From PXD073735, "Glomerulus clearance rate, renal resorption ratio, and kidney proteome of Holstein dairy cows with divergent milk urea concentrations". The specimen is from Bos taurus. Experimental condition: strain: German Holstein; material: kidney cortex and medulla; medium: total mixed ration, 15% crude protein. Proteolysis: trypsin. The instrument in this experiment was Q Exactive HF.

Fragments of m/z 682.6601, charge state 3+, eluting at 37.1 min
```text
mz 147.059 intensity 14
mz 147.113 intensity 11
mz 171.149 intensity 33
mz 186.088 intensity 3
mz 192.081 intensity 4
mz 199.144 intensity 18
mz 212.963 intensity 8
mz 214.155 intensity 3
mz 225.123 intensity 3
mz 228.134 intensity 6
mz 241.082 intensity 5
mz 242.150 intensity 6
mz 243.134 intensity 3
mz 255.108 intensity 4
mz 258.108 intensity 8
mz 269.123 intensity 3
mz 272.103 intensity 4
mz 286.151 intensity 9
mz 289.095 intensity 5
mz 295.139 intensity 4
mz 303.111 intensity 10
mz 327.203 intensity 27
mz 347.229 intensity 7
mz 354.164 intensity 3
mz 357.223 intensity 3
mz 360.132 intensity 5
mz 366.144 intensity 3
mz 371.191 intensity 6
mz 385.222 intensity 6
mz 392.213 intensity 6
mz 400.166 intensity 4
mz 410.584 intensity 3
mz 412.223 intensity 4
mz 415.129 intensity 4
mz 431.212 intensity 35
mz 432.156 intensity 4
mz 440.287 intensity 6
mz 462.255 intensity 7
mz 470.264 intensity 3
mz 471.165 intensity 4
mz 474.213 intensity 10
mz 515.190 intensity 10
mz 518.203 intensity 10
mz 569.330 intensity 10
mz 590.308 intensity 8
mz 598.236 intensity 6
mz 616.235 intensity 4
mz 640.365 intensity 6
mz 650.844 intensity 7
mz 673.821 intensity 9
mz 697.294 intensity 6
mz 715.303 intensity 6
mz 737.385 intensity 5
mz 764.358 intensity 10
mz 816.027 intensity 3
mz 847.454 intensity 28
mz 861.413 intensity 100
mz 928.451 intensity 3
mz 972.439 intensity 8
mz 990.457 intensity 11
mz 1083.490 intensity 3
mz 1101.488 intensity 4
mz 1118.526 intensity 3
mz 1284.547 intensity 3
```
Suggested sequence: VVQLEANC[Propionamide]QEPC[Propionamide]QDTVK
Probability correct: 0.99
Modified residues: propionamide on C8 and propionamide on C12
Elemental formula: C84H140N24O31S2
Calculated mass: 2044.9558 Da
Cleavages seen: 13 of 16
Taxon: Bos taurus
Precursor neutral mass: 2044.958 Da
Peak annotations: 147.113 y1, 171.149 a2, 186.088 internal AN, 199.144 b2, 214.155 internal QL-CO, 225.123 internal LE-H2O, 228.134 internal VQ, 242.150 internal QL, 243.134 internal LE, 258.108 internal QE, 289.095 internal NC[Propionamide], 303.111 internal C[Propionamide]Q, 327.203 b3, 347.229 y3, 360.132 internal ANC[Propionamide], 371.191 internal QLE, 400.166 internal PC[Propionamide]Q, 431.212 y7 2+, 432.156 internal C[Propionamide]QE, 440.287 b4, 462.255 y4, 470.264 internal VQLE, 515.190 internal PC[Propionamide]QD, 569.330 b5, 590.308 y5, 640.365 b6, 715.303 internal PC[Propionamide]QDTV, 737.385 b7-NH3, 764.358 y6, 861.413 y7, 928.451 b8, 972.439 y8-H2O, 990.457 y8, 1101.488 y9-NH3, 1118.526 y9